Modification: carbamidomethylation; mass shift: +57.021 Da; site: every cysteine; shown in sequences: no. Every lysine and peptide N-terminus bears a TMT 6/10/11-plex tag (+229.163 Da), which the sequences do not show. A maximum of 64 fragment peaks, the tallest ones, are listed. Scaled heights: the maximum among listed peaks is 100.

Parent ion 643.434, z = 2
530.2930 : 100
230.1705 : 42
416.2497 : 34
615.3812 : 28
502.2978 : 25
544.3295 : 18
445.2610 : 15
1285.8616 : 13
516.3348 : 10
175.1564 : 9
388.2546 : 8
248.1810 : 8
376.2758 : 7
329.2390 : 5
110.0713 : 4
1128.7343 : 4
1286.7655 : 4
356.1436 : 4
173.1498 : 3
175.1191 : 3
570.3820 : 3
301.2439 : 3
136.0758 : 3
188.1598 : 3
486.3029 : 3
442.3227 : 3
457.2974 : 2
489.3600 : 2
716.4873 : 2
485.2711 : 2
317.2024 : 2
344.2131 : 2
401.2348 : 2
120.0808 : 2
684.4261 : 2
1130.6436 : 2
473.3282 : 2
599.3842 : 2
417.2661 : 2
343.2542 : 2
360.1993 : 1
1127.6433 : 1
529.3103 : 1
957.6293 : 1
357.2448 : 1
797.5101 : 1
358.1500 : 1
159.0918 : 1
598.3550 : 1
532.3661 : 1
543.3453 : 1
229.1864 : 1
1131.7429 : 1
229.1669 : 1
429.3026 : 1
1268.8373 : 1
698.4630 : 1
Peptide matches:
- VLQNIIK (confidence 0.75)
Neutral mass: 1284.853 Da
Fragment ions:
y1	376.2758
y2	489.3600
y4	716.4873
y6	957.6293
b1	329.2390
b2	442.3227
b3	570.3820
b4	684.4261
b5	797.5101
a1	301.2439
prec	1285.8616
tag ion	230.1705

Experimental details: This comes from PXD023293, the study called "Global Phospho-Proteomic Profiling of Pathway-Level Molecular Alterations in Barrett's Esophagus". The sample derives from Homo sapiens. Conditions of this sample: material: esophageal biopsy; multiplexed: Barrett's esophagus, paired adjacent normal and non-Barrett's control biopsies. Digestion: trypsin. Instrument = Q Exactive HF-X. Peaks come from MaxQuant's processed lists, in which most multiply charged fragments are given as 1+.